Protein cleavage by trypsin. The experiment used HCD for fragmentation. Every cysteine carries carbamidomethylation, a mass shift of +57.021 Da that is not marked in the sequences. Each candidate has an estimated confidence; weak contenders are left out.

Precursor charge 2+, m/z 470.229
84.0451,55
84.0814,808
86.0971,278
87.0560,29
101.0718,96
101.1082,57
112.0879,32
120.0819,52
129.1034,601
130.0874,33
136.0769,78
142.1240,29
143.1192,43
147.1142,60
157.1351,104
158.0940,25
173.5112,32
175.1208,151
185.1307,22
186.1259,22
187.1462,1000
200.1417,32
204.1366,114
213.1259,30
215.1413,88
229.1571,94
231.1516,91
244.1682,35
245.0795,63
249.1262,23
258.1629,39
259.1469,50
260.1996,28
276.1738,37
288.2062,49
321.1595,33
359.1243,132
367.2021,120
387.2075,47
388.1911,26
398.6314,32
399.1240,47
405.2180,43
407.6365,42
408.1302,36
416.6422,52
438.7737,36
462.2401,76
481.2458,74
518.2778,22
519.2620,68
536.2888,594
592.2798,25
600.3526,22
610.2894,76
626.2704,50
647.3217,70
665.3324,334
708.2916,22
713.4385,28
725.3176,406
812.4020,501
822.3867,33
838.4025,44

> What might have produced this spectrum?
TLDENYGK, very strong, 99%

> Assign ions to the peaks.
147.1142 -> y1 | 204.1366 -> y2 | 367.2021 -> y3 | 481.2458 -> y4 | 610.2894 -> y5 | 725.3176 -> y6 | 838.4025 -> y7 | 215.1413 -> b2 | 129.1034 -> y1-H2O | 130.0874 -> y1-NH3 | 186.1259 -> y2-H2O | 592.2798 -> y5-H2O | 708.2916 -> y6-NH3 | 187.1462 -> a2 | 359.1243 -> int. DEN | 84.0451 -> E-H2O immonium | 84.0814 -> K-NH3 immonium | 86.0971 -> L/I immonium | 87.0560 -> N immonium | 101.1082 -> K immonium | 136.0769 -> Y immonium

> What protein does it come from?
Farnesyl pyrophosphate synthase (ERG20, P08524), residues 282 to 289.